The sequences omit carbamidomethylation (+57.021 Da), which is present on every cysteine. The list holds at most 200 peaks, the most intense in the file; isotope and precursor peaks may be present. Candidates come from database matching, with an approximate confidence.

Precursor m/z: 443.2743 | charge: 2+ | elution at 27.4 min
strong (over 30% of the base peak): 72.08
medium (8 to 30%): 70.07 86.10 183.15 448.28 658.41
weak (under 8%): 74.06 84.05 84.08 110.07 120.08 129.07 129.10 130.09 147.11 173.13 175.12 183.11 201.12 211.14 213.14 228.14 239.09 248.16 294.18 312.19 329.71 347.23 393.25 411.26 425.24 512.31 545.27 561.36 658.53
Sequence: AGVPITVTK
Certainty: very strong
PTMs: none; Monoisotopic mass: 884.5331 Da; Intensity explained: 92%; Measured neutral mass: 884.534 Da
Interpreted peaks:
70.07 → Imm-P
72.08 → Imm-V
74.06 → Imm-T
84.08 → Imm-K-NH3
86.10 → Imm-L/I
129.07 → b2
129.10 → y1-H2O
130.09 → y1-NH3
147.11 → y1
173.13 → internal TV-CO
183.11 → internal TV-H2O
183.15 → internal PI-CO
201.12 → internal TV
211.14 → internal PI
228.14 → b3
248.16 → y2
294.18 → internal PIT-H2O
312.19 → internal PIT
329.71 → y6 2+
347.23 → y3
411.26 → internal VPIT
448.28 → y4
512.31 → internal PITVT
561.36 → y5
658.41 → y6

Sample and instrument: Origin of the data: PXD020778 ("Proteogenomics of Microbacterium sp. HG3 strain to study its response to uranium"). This sample is of Microbacterium sp. origin. Sample conditions: strain: HG3. The peptides come from proteins digested with trypsin. The mass spectrometer was Q Exactive HF.